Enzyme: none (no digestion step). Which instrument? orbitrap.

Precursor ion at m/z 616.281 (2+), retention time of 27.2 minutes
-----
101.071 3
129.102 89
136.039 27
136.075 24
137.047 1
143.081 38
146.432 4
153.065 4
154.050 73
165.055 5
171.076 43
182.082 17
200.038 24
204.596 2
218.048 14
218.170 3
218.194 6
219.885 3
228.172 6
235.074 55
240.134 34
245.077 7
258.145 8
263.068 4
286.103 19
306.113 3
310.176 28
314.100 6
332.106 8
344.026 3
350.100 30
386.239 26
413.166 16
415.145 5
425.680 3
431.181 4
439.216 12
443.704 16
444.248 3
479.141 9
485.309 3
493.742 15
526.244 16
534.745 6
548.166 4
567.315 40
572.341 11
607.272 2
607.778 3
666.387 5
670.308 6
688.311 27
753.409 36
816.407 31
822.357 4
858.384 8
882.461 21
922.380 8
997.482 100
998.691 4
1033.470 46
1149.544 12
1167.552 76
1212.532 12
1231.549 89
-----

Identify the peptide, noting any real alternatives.
SM(+15.99)DESVKEKY 0.99

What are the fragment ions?
182.082 is y1 +Y; 310.176 is y2 +K; 439.216 is y3 +E; 567.315 is y4 +K; 666.387 is y5 +V; 753.409 is y6 +S; 882.461 is y7 +E; 997.482 is y8 +D; 235.074 is b2 +SM(+15.99); 350.100 is b3 +D; 479.141 is b4 +E; 922.380 is b8; 171.076 is b2-CH4SO; 286.103 is b3-CH4SO; 415.145 is b4-CH4SO; 548.166 is b5-H2O; 858.384 is b8-CH4SO; 1033.470 is b9-NH3; 607.272 is prec-H2O²⁺; 607.778 is prec-NH3²⁺; 1231.549 is prec; 314.100 is internal DES-H2O; 332.106 is internal DES; 386.239 is internal KEK; 444.248 is internal ESVK; 485.309 is internal VKEK; 136.075 is immonium Y

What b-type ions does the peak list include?
b2, b3, b4 and b8.

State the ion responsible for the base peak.
mz=997.482; ion=y8; description=the last 8 residues (DESVKEKY), charge 1+

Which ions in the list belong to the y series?
y1, y2, y3, y4, y5, y6, y7 and y8.

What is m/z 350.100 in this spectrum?
The peak at m/z 350.100 is the ion b3, which here means the first 3 residues (SMD), charge 1+.